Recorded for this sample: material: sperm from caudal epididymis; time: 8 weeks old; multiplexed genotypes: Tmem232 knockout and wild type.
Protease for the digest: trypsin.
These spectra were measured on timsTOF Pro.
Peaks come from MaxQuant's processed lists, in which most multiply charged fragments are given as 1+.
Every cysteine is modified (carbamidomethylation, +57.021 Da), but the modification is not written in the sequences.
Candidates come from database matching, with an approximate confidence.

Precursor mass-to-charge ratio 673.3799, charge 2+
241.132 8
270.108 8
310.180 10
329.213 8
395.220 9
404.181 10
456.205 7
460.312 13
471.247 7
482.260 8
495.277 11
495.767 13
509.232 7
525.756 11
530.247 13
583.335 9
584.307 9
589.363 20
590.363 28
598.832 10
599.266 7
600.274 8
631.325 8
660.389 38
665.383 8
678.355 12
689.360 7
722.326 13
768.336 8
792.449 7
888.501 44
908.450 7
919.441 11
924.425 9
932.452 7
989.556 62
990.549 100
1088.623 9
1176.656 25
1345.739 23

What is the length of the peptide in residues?
Number of residues: 13.

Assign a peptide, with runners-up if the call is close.
GLSVTDIAESILK (confidence 99%)

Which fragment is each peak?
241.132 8 n/a
270.108 8 n/a
310.180 10 n/a
329.213 8 n/a
395.220 9 n/a
404.181 10 n/a
456.205 7 n/a
460.312 13 y4
471.247 7 n/a
482.260 8 n/a
495.277 11 y9^2
495.767 13 n/a
509.232 7 n/a
525.756 11 n/a
530.247 13 n/a
583.335 9 n/a
584.307 9 n/a
589.363 20 n/a
590.363 28 n/a
598.832 10 n/a
599.266 7 n/a
600.274 8 n/a
631.325 8 n/a
660.389 38 y6
665.383 8 n/a
678.355 12 n/a
689.360 7 n/a
722.326 13 n/a
768.336 8 n/a
792.449 7 n/a
888.501 44 y8
908.450 7 n/a
919.441 11 n/a
924.425 9 n/a
932.452 7 n/a
989.556 62 y9
990.549 100 n/a
1088.623 9 y10
1176.656 25 n/a
1345.739 23 n/a

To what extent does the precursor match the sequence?
Calculation gives m/z 673.3823, hence an error of -3.6 ppm.